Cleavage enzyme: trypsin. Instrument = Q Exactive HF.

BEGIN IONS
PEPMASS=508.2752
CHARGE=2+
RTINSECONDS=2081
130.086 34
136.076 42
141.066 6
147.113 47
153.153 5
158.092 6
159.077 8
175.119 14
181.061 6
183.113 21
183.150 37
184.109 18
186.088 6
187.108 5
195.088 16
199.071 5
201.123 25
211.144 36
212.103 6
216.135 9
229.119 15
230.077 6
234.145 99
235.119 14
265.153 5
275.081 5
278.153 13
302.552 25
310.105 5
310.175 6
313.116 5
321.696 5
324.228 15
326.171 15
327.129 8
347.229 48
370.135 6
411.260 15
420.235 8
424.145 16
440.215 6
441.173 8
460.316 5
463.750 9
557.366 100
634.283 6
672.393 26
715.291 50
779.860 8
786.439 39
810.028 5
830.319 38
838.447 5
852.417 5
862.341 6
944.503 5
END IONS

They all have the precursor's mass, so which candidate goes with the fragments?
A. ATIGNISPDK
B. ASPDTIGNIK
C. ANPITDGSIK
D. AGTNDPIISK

D - AGTNDPIISK. Number of matched b and y ions: 2 for A, 3 for B, 4 for C and 8 for D.

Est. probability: 99%
Interpreted peaks:
130.09,y1-NH3
141.07,int(GT-H2O)
147.11,y1
159.08,int(GT)
183.11,int(IS-H2O)
183.15,int(PI-CO)
201.12,int(IS)
211.14,int(PI)
212.10,b3-H2O
216.14,y2-H2O
230.08,int(ND)
234.15,y2
324.23,int(PII)
326.17,int(DPI)
327.13,b4-NH3
347.23,y3
411.26,int(PIIS)
440.22,int(NDPI)
441.17,b5-H2O
460.32,y4
463.75,y9-H2O++
557.37,y5
672.39,y6
786.44,y7
852.42,b9-NH3
944.50,y9